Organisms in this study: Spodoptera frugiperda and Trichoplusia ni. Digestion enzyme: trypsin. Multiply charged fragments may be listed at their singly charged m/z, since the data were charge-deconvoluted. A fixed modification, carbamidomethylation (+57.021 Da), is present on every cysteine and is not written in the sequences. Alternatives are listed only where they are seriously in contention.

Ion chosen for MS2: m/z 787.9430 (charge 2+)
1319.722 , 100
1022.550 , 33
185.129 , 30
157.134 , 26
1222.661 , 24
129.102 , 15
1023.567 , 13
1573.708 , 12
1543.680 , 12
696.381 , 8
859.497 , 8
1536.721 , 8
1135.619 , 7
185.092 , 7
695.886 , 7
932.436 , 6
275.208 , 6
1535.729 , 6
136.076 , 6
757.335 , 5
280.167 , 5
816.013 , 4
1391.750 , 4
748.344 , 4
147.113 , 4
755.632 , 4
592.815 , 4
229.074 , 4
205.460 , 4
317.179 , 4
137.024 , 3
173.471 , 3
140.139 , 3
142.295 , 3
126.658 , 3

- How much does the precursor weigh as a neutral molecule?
  The calculation (m/z − 1.00728) × 2 returns 1573.871 Da.

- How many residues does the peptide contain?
  14 residues.

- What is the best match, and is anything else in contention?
  AIAPSIYENLDIKK
P(correct): 0.99

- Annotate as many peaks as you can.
  y1-H2O 129.102, immonium Y 136.076, y1 147.113, a2 157.134, int PS 185.092, b2 185.129, y2 275.208, y12 2+ 695.886, y7 859.497, y8 1022.550, y10 1222.661, y11 1319.722

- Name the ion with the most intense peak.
  m/z 1319.722, ion y11, the last 11 residues (PSIYENLDIKK), charge 1+.

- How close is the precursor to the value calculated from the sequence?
  m/z (calc) = 787.9431; error = -0.1 ppm.